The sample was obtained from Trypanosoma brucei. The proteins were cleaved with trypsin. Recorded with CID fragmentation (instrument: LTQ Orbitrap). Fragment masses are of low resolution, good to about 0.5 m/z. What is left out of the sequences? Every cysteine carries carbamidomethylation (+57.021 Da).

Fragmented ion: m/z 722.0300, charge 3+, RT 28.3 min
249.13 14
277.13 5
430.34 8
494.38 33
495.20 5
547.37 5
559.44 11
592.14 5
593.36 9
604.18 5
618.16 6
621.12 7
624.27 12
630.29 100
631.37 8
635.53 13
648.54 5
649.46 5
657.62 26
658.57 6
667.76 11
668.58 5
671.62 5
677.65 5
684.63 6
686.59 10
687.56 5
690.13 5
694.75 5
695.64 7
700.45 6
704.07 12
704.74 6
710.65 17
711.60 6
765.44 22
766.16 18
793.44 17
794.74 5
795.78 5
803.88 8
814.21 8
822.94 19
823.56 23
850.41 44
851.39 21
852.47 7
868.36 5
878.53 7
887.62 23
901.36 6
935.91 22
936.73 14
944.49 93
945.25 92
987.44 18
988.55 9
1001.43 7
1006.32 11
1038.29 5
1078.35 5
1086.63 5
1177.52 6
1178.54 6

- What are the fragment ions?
  a2 (249.13) | b2 (277.13) | y4 (430.34) | y9²⁺ (494.38) | y5 (559.44) | y11²⁺ (593.36) | y6 (630.29) | y6 M+1 (631.37) | b5 (635.53) | y12²⁺ (657.62) | y18³⁺ (667.76) | b12²⁺ (686.59) | y14²⁺ (765.44) | y7 (793.44) | b14²⁺ (803.88) | y15²⁺ (822.94) | y8 (850.41) | y16²⁺ (887.62) | y17²⁺ (944.49) | y9 (987.44) | y9 M+1 (988.55) | b9 (1078.35) | y10 (1086.63) | b10 (1177.52)

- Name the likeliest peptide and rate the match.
  YINEDSEKVVHGYAEAAIR (0.99)